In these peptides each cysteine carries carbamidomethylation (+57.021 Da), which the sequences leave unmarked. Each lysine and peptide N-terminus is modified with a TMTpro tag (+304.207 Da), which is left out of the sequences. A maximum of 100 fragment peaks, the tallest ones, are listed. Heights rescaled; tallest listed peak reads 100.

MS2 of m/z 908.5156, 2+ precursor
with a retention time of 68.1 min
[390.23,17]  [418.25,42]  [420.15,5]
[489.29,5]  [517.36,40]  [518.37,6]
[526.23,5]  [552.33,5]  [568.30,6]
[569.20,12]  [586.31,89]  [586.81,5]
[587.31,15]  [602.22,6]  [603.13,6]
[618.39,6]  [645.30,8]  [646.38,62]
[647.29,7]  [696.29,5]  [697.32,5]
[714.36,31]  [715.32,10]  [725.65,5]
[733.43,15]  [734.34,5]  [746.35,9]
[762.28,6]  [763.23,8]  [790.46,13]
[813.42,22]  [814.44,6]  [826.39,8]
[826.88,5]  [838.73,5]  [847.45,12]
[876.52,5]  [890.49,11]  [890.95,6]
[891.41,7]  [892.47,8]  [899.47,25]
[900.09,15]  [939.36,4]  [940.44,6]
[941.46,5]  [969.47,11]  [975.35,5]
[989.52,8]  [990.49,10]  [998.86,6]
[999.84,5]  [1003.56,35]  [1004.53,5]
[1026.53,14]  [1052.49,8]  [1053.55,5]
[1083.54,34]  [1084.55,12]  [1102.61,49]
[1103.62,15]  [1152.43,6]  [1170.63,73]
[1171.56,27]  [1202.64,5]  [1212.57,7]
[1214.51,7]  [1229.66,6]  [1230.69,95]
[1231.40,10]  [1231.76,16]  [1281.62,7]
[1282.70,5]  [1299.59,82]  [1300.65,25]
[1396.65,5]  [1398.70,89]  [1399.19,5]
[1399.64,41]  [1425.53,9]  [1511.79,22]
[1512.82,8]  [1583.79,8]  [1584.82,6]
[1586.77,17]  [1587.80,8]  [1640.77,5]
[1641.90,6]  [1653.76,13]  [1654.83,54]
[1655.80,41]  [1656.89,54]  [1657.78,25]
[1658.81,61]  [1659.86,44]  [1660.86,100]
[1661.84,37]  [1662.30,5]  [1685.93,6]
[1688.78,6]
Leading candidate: VVESGGGLVQPGGSLR - fairly high, 85%; IVSQKQM(ox)SDR - very low, 5%
PTMs: only the fixed ones | Molecular formula: C72[13C]7H135N21[15N]2O25 | Intensity explained: 25% | Bonds covered: 6 of 15 | Order not fixed by the main ion series: V1-G7, G12-L15
Peak annotations, assuming the first: 489.29 y5; 586.31 y6; 714.36 y7; 813.42 y8; 890.49 b7; 1003.56 b8; 1102.61 b9; 1230.69 b10; 1641.90 b15; 568.30 y6-18; 569.20 y6-17; 696.29 y7-18; 697.32 y7-17; 1212.57 b10-18; 1511.79 b14-17; 899.47 precursor-18^2; 715.32 y7 M+1; 814.44 y8 M+1; 1004.53 b8 M+1; 1103.62 b9 M+1; 1512.82 b14-17 M+1

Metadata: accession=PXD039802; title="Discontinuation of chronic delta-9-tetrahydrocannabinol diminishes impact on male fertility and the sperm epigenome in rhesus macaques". This one is from Macaca mulatta. Sample conditions: run type: fraction series; material: seminal fluid; mixed conditions: pre-THC, moderate THC, heavy THC and post-discontinuation samples plus pooled reference. Peptides were generated by digestion with trypsin. Instrument = Orbitrap Fusion. Fragment m/z values are accurate only to about 0.5.